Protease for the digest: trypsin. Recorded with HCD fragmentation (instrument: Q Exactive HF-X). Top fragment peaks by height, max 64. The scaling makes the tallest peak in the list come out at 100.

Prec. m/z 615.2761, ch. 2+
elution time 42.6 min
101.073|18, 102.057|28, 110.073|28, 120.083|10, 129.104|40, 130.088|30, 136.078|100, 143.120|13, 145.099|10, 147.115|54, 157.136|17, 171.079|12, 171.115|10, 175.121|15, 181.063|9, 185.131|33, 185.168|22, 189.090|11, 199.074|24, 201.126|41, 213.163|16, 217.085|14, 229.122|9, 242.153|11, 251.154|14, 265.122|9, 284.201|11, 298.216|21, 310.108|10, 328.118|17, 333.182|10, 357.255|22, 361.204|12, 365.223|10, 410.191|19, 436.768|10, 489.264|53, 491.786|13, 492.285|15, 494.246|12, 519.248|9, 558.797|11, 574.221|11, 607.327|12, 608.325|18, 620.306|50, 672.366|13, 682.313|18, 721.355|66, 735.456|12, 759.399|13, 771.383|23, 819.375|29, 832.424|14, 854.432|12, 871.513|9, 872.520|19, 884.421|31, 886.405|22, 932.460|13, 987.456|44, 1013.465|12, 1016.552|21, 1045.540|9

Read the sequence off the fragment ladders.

The 2+ precursor at m/z 615.2761 corresponds to a neutral mass of 1228.538 Da.

From a start of water plus a proton (19.018), the y ions read from the C-terminal end:
y1 175.121: +156.103 = R
y2 361.204: +186.083 = W
y 489.264: +128.060 = a gap that fits Q, or A + G (order open)
y 620.306: +131.042 = M
y 721.355: +101.049 = T
y 884.421: +163.066 = Y
y 1013.465: +129.044 = E
MH+ minus the last y ion: 216.08 = a gap that fits D + T, or E + S (order open)

Reading, N- to C-terminus: [216.08 Da]EYTM[128.060 Da]WR (unresolved stretches are given as masses).

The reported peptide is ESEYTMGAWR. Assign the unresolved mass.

- ES: calculated 216.075, observed 216.08
- GA: calculated 128.059, observed 128.060
Total: 1228.518 Da calculated, 1228.538 Da from the precursor.

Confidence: 0.99
Explained peaks:
imm. Y 136.078
y6 721.355
y4 489.264
y5 620.306
y7 884.421
a1 102.057
b2-H2O 199.074
b3-H2O 328.118
y1 175.121
b2 217.085
y8 1013.465
y2 361.204
a2 189.090
Likely also present: DIQHLYTPIK (2+), giving y1 147.115, b2 229.122, y3 357.255, b4 494.246, b5 607.327, y7 871.513